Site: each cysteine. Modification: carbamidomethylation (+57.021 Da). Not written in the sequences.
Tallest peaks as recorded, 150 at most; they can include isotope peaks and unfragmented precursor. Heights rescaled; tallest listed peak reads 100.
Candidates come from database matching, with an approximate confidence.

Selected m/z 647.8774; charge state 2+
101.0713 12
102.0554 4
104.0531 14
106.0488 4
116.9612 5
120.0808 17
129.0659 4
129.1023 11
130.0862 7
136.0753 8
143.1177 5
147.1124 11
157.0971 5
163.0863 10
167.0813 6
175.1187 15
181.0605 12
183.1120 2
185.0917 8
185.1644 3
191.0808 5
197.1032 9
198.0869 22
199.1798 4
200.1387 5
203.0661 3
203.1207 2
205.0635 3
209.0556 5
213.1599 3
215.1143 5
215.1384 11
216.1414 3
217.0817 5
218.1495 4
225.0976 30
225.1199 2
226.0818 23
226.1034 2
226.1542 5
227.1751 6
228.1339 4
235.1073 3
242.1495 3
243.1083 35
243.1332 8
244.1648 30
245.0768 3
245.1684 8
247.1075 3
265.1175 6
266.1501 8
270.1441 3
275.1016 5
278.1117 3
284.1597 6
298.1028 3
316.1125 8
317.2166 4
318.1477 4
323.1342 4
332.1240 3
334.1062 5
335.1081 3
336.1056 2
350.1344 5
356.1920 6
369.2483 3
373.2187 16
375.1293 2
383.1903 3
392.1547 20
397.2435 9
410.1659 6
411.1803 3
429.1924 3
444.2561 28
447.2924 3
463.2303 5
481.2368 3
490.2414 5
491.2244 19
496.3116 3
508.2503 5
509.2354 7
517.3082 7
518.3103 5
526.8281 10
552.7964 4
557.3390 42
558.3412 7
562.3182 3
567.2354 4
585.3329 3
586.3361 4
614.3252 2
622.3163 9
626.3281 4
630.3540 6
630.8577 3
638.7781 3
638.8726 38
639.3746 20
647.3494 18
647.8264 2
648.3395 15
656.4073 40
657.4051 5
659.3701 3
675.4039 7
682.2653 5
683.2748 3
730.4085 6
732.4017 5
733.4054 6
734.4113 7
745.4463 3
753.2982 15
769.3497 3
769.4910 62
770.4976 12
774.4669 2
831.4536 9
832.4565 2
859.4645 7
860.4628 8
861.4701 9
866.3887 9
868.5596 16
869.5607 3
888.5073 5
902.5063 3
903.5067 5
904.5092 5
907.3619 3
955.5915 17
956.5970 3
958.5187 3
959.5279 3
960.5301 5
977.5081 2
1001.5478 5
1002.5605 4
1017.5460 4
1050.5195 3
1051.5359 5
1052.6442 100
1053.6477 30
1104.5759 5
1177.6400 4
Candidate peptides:
* QNPSVLVLAPTR	99%
PTMs: none | Elemental formula: C57H99N17O17 | Calculated mass: 1293.7405 Da | Cleavages seen: 9 of 11 | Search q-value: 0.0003 | Protein's organism: Marchantia polymorpha | Observed mass: 1293.740 Da
Annotated peaks: {"101.07": "a1", "157.10": "int(PS-28)", "167.08": "int(PS-18)", "175.12": "y1", "185.09": "int(PS)", "185.16": "int(VL-28)", "213.16": "int(VL)", "215.11": "a2", "225.10": "b2-18", "226.08": "b2-17", "226.10": "b2-18 13C", "243.11": "b2", "266.15": "int(PSV-18)", "270.14": "int(APT)", "284.16": "int(PSV)", "323.13": "b3-17", "356.19": "y3-17", "373.22": "y3", "397.24": "int(PSVL)", "410.17": "b4-17", "444.26": "y4", "496.31": "int(PSVLV)", "508.25": "b5-18", "509.24": "b5-17", "526.83": "y10(2+)", "557.34": "y5", "558.34": "y5 13C", "622.32": "b6-17", "638.87": "precursor-18(2+)", "639.37": "precursor-18(2+) 13C", "656.41": "y6", "657.41": "y6 13C", "769.49": "y7", "770.50": "y7 13C", "868.56": "y8", "869.56": "y8 13C", "955.59": "y9", "956.60": "y9 13C", "1052.64": "y10", "1053.65": "y10 13C"}

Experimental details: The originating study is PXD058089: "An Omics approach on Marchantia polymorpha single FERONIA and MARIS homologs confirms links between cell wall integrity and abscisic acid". The sample comes from Marchantia polymorpha. Conditions of this sample: run type: fraction series; material: thallus with rhizoids; pooled conditions: Tak-1, Tak-2, Mpfer-1, Mpmri-1; extract: strong cation exchange fractionation; fraction: SCX fraction 5. Digested with trypsin. Acquired on Q Exactive Plus with HCD.